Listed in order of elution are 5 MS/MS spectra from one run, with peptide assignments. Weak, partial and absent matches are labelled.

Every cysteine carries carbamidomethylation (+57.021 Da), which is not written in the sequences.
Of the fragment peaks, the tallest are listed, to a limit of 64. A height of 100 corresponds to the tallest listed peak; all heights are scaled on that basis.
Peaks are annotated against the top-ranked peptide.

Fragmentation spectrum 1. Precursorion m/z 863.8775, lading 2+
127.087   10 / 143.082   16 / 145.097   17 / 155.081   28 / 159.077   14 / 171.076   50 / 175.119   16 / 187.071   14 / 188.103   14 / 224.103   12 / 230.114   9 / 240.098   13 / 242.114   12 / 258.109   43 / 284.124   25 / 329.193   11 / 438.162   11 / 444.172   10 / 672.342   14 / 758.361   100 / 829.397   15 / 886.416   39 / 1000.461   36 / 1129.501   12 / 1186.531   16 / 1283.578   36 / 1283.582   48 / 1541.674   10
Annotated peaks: int(PG-CO) (127.087) | int(P[Oxidation]G-CO) (143.082) | int(PG) (155.081) | a2 (159.077) | int(P[Oxidation]G) (171.076) | y1 (175.119) | b2 (187.071) | int(GSP-H2O) (224.103) | int(P[Oxidation]GS-H2O) (240.098) | int(GSP) (242.114) | int(P[Oxidation]GS) (258.109) | int(PGE) (284.124) | y3 (329.193) | b5 (444.172) | y7 (758.361) | y8 (829.397) | y9 (886.416) | y10 (1000.461) | y11 (1129.501) | y12 (1186.531) | y13 (1283.578)
Peptide call: GEP[Oxidation]GSPGENGAP[Oxidation]GQMGPR
Assignment confidence: 0.65
Close rivals: GEP[Oxidation]GSPGENGAPGQM[Oxidation]GPR (0.05)
Localization is not certain.

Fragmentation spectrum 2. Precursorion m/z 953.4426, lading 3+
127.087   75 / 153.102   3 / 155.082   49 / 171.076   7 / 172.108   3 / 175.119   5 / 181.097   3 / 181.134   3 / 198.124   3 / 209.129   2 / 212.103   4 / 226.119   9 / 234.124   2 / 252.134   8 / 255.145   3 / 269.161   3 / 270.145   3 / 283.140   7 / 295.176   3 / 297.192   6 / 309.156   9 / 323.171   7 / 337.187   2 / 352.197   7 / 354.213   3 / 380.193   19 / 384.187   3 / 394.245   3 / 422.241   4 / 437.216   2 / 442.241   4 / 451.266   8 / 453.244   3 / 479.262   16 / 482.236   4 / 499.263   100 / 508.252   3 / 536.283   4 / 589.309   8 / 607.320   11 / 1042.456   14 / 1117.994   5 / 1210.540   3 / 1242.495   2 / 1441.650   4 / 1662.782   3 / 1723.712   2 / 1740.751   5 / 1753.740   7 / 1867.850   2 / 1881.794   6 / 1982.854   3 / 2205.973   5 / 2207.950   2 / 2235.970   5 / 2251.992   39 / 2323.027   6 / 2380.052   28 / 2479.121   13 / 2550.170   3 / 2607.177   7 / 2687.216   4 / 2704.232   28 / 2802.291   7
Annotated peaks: a2 (127.087) | b2 (155.082) | int(P[Oxidation]G) (171.076) | y1 (175.119) | int(PGA) (226.119) | b3-H2O (234.124) | b3 (252.134) | int(P[Oxidation]GV) (270.145) | b4 (309.156) | int(PPGA) (323.171) | a5 (352.197) | b5 (380.193) | int(P[Oxidation]GVN) (384.187) | int(PPGAV) (422.241) | y4 (442.241) | a6 (451.266) | int(PGAVGA) (453.244) | b6 (479.262) | y5-NH3 (482.236) | y5 (499.263) | b7 (536.283) | b8-H2O (589.309) | b8 (607.320) | y11 (1042.456) | y24-NH3²⁺ (1117.994) | y15 (1441.650) | y18 (1740.751) | y21 (1982.854) | y24 (2251.992) | y25 (2323.027) | y26 (2380.052) | y27 (2479.121) | y28 (2550.170) | y29 (2607.177) | y30-NH3 (2687.216) | y30 (2704.232)
Peptide call: GPPGAVGAP[Oxidation]GVNGAP[Oxidation]GEAGRDGNP[Oxidation]GSDGPP[Oxidation]GR
Assignment confidence: 0.35

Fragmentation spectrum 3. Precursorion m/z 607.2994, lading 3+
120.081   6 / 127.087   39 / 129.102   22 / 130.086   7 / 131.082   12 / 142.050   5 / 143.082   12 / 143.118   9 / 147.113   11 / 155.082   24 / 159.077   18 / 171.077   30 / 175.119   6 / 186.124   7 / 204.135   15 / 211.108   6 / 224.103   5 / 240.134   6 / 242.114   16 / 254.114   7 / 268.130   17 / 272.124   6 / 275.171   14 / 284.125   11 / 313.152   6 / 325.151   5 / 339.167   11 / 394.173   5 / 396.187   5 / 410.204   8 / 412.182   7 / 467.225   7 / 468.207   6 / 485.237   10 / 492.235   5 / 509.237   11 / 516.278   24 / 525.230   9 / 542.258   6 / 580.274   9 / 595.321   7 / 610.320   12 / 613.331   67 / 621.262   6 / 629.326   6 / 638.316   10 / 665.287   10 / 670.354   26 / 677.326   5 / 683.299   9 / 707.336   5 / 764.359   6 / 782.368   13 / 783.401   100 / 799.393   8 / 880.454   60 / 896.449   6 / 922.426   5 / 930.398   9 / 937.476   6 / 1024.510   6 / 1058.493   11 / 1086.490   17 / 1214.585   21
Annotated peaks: int(GP-CO) (127.087) | y1-H2O (129.102) | y1-NH3 (130.086) | a2 (131.082) | int(AA) (143.082) | y1 (147.113) | int(GP) (155.082) | b2 (159.077) | int(GP[Oxidation]) (171.077) | y2-H2O (186.124) | y2 (204.135) | int(PP[Oxidation]) (211.108) | int(GPS-H2O) (224.103) | int(GPS) (242.114) | b3-H2O (254.114) | int(P[Oxidation]GP) (268.130) | b3 (272.124) | y3 (275.171) | int(GP[Oxidation]P[Oxidation]) (284.125) | int(P[Oxidation]GAA) (313.152) | int(GPP[Oxidation]G) (325.151) | int(PP[Oxidation]GA) (339.167) | int(PP[Oxidation]GAA) (410.204) | int(P[Oxidation]GPSG) (412.182) | int(PP[Oxidation]GAAG) (467.225) | int(P[Oxidation]P[Oxidation]GPS) (468.207) | int(P[Oxidation]GPP[Oxidation]GA) (509.237) | y6 (516.278) | int(P[Oxidation]P[Oxidation]GPSG) (525.230) | y7 (613.331) | b8-H2O (665.287) | y8 (670.354) | b8 (683.299) | y9 (783.401) | y10 (880.454) | b11-H2O (922.426) | y11 (937.476) | y12 (1024.510)
Peptide call: TGP[Oxidation]P[Oxidation]GPSGISGPP[Oxidation]GPP[Oxidation]GAAGK
Assignment confidence: 0.65

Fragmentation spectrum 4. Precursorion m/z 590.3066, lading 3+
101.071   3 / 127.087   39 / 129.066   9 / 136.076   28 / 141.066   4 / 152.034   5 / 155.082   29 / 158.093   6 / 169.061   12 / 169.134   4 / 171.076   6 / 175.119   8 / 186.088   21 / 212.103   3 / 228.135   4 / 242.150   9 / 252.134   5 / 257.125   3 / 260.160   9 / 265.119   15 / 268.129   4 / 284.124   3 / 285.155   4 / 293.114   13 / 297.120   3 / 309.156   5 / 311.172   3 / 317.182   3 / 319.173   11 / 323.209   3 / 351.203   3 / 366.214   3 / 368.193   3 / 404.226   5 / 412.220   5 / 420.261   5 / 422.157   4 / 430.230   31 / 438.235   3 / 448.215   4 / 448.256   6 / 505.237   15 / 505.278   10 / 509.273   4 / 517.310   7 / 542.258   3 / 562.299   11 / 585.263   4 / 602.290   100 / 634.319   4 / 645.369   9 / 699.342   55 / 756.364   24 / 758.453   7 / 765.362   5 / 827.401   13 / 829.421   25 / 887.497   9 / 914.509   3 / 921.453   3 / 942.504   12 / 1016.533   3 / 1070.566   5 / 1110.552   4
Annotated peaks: int(AG-CO) (101.071) | a2 (127.087) | int(AG) (129.066) | b2 (155.082) | y1-NH3 (158.093) | int(P[Oxidation]G) (171.076) | y1 (175.119) | int(GLA) (242.150) | b3 (252.134) | int(GPP[Oxidation]) (268.129) | int(PGE) (284.124) | b4 (309.156) | int(GPVG) (311.172) | y3 (319.173) | int(PGPV) (351.203) | int(P[Oxidation]GLAG) (412.220) | y4 (448.215) | int(PPGPV) (448.256) | y5 (505.237) | b6 (505.278) | int(PP[Oxidation]GLAG) (509.273) | b7 (562.299) | y6-NH3 (585.263) | y6 (602.290) | y7 (699.342) | y8 (756.364) | y9 (827.401) | b10 (829.421) | a11 (914.509) | b11 (942.504) | b13 (1070.566) | y12 (1110.552)
Peptide call: GPPGPVGPP[Oxidation]GLAGPPGESGR
Assignment confidence: 0.75

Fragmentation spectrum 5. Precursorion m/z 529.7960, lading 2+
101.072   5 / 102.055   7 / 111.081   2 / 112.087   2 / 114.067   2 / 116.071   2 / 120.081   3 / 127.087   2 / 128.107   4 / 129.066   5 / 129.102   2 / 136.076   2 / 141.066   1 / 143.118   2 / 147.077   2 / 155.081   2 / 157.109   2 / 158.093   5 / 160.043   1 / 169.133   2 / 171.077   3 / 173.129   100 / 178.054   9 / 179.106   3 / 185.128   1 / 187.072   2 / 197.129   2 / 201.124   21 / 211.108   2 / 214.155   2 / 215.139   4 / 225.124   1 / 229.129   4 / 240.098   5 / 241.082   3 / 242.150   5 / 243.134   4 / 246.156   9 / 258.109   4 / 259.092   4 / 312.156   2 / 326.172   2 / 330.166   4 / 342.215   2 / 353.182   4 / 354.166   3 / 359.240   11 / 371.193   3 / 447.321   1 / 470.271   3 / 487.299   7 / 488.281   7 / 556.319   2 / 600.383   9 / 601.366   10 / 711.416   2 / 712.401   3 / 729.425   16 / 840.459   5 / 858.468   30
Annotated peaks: Imm-Q (101.072) | Imm-E (102.055) | Imm-R-NH3 (112.087) | y1-H2O (157.109) | y1-NH3 (158.093) | a2 (173.129) | int(LA) (185.128) | b2 (201.124) | int(LQ-CO) (214.155) | int(LE-CO) (215.139) | int(LE-H2O) (225.124) | y2-NH3 (229.129) | int(EQ[Deamidated]-H2O) (241.082) | int(LQ) (242.150) | int(LE) (243.134) | y2 (246.156) | int(EQ[Deamidated]) (259.092) | b3-H2O (312.156) | b3 (330.166) | y3-NH3 (342.215) | y3 (359.240) | int(Q[Deamidated]LQ) (371.193) | y4-NH3 (470.271) | y4 (487.299) | y5 (600.383) | y6-NH3 (712.401) | y6 (729.425) | y7-H2O (840.459) | y7 (858.468)
Peptide call: SLEQ[Deamidated]LQLAR
Assignment confidence: 0.50
Close rivals: SLEQLQ[Deamidated]LAR (0.45)
Localization is not certain.

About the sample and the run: Sample source (organism): Equus caballus. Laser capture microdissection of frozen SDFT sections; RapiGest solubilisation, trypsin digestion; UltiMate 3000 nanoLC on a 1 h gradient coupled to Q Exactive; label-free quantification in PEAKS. Sample conditions: material: superficial digital flexor tendon fascicles; time: 0 days (not weight-bearing). Protein cleavage by trypsin. Mass spectrometer used: Q Exactive.